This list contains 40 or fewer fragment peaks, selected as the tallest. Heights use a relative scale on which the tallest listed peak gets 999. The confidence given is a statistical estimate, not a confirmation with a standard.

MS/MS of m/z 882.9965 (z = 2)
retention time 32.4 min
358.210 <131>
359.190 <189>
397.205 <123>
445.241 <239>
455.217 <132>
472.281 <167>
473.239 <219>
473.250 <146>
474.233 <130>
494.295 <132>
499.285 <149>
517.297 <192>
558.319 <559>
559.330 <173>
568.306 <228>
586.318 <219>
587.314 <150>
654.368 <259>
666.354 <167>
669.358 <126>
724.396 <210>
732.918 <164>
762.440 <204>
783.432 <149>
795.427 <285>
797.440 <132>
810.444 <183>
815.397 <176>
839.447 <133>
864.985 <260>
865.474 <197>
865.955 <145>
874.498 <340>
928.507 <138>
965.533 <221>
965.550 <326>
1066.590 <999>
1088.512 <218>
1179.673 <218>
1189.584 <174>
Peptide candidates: {"ISTGNIITGLAAGAKSYK": 0.90}
Modifications: none; Calculated mass: 1763.9781 Da; Intensity explained: 51%; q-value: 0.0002; From protein: Carbamoyl-phosphate synthase [ammonia], mitochondrial (Cps1, Q8C196); Location: 293-310; Taxon: Mus musculus; Measured neutral mass: 1763.978 Da
Marked peaks:
ion	m/z
y11	1066.590
a6	558.319
prec-NH3++	874.498
y8	795.427
a5	445.241
b6-H2O	568.306
y10	965.533
b5	473.239
b6	586.318
y12	1179.673
y7	724.396
b4	359.190
b8-NH3	783.432
b9-H2O	839.447
b5-H2O	455.217
y3	397.205

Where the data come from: The sample was prepared from Mus musculus. Conditions of this sample: material: liver; extract: endogenous peptide extract. The experiment did not involve protease digestion of the sample. The mass spectrometer used for acquisition was timsTOF HT.